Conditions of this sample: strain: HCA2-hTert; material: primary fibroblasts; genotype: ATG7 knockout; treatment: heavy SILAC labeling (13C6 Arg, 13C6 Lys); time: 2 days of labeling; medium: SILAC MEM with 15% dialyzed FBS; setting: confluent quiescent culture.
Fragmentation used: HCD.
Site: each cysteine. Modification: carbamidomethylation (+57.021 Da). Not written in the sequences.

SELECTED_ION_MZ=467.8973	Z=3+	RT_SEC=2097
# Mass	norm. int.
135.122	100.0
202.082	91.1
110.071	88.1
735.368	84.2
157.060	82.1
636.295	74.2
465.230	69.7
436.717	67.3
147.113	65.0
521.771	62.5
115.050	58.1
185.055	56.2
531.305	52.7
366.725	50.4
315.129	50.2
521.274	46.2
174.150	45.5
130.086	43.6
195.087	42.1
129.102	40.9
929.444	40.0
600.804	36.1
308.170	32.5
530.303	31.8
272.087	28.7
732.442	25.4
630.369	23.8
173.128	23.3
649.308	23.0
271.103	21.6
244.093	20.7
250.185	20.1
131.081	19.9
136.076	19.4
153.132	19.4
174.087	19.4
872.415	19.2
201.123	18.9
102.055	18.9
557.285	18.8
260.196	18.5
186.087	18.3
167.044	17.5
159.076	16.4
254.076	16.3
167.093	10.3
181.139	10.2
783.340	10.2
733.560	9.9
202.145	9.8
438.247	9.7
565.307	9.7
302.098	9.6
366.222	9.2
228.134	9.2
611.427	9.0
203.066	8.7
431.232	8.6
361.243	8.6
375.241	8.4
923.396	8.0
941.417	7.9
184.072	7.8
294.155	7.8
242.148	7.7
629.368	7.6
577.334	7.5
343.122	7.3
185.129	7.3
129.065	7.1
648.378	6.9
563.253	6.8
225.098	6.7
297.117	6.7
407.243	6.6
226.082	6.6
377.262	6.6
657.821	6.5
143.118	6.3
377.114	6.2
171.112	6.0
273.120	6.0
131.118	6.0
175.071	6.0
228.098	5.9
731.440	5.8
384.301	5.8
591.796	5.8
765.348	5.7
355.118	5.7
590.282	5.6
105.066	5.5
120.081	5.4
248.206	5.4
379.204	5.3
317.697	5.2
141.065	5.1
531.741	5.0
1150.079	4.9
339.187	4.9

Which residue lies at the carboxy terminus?
K (lysine).

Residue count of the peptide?
The peptide is 13 residues long.

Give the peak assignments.
147.113 y1 | 260.196 y2 | 361.243 y3 | 521.274 y4 | 636.295 y5 | 735.368 y6 | 872.415 y7 | 436.717 y7(2+) | 929.444 y8 | 465.230 y8(2+) | 521.771 y9(2+) | 557.285 y10(2+) | 600.804 y11(2+) | 657.821 y12(2+) | 202.082 b2 | 129.102 y1-H2O | 130.086 y1-NH3 | 591.796 y11-H2O(2+) | 184.072 b2-H2O | 185.055 b2-NH3 | 271.103 b3-H2O | 272.087 b3-NH3 | 343.122 b4-NH3 | 649.308 b7-H2O | 174.087 a2 | 131.081 int(SA-CO) | 141.065 int(SA-H2O) | 143.118 int(LG-CO) | 159.076 int(SA) | 167.093 int(GH-CO) | 171.112 int(LG) | 185.129 int(AL) | 195.087 int(GH) | 242.148 int(ALG) | 273.120 int(NSA) | 294.155 int(GHV) | 308.170 int(LGH) | 377.114 int(N[Deamidated]CT) | 379.204 int(ALGH) | 110.071 imm. H

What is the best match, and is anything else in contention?
SNSALGHVN[Deamidated]CTIK - 99%

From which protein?
Reticulon-4 (RTN4, Q9NQC3), residues 1092 to 1104.

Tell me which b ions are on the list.
b2.